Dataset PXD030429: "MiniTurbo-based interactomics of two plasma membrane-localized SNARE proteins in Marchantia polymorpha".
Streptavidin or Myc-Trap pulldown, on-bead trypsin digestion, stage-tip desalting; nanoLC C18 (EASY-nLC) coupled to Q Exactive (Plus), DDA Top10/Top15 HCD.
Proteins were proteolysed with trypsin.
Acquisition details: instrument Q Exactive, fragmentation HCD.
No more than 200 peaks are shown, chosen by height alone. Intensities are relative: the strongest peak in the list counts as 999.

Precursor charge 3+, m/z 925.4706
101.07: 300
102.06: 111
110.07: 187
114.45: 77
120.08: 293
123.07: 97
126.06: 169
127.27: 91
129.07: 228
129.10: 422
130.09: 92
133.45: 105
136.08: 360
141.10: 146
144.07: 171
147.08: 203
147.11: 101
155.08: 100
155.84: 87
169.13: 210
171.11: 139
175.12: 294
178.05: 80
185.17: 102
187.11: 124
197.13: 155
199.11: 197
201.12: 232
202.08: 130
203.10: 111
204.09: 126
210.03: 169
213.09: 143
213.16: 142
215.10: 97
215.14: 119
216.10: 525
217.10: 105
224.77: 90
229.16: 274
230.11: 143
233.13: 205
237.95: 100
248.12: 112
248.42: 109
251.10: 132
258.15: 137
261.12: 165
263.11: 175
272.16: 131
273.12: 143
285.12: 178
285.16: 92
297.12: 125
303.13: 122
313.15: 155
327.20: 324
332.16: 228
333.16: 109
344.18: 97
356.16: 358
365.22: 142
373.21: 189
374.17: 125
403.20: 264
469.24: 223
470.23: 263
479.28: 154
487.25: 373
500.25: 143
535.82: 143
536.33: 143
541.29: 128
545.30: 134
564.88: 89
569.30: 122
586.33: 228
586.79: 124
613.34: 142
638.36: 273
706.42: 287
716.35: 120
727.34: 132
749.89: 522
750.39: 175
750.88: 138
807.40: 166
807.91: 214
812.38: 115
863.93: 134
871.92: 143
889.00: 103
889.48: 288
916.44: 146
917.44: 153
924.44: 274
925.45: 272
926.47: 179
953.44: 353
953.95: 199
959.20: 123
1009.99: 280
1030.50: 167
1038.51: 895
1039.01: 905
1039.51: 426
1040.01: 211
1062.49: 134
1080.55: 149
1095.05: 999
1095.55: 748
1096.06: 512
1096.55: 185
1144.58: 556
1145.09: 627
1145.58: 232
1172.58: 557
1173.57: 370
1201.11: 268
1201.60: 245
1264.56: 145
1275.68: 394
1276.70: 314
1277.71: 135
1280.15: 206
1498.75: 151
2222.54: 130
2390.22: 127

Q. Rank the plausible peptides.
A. TNSALVIGLYEDPTKPGEC(cam)NIVVER [0.99]

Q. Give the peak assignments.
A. 102.06 -> imm E; 136.08 -> imm Y; 155.08 -> int(PG); 171.11 -> int(IG); 175.12 -> y1; 185.17 -> int(LV-CO); 199.11 -> int(PT); 202.08 -> int(NS); 213.09 -> int(DP); 213.16 -> int(LV); 216.10 -> b2; 217.10 -> b2 isotope; 272.16 -> int(SAL); 273.12 -> int(NSA); 285.12 -> b3-H2O; 303.13 -> b3; 327.20 -> int(PTK); 356.16 -> b4-H2O; 365.22 -> y6 2+; 374.17 -> b4; 469.24 -> b5-H2O; 470.23 -> b5-NH3; 487.25 -> b5; 569.30 -> b6-NH3; 586.33 -> b6; 586.79 -> y10 2+; 749.89 -> y13 2+; 750.39 -> y13 2+ isotope; 807.40 -> y14 2+; 807.91 -> y14 2+ isotope; 871.92 -> y15 2+; 953.44 -> y16 2+; 953.95 -> y16 2+ isotope; 1009.99 -> y17 2+; 1038.51 -> y18 2+; 1039.01 -> y18 2+ isotope; 1039.51 -> y18 2+ 2nd isotope; 1040.01 -> y18 2+ 3rd isotope; 1095.05 -> y19 2+; 1095.55 -> y19 2+ isotope; 1096.06 -> y19 2+ 2nd isotope; 1096.55 -> y19 2+ 3rd isotope; 1144.58 -> y20 2+; 1172.58 -> y10; 1201.11 -> y21 2+; 1201.60 -> y21 2+ isotope; 1280.15 -> y23 2+; 1498.75 -> y13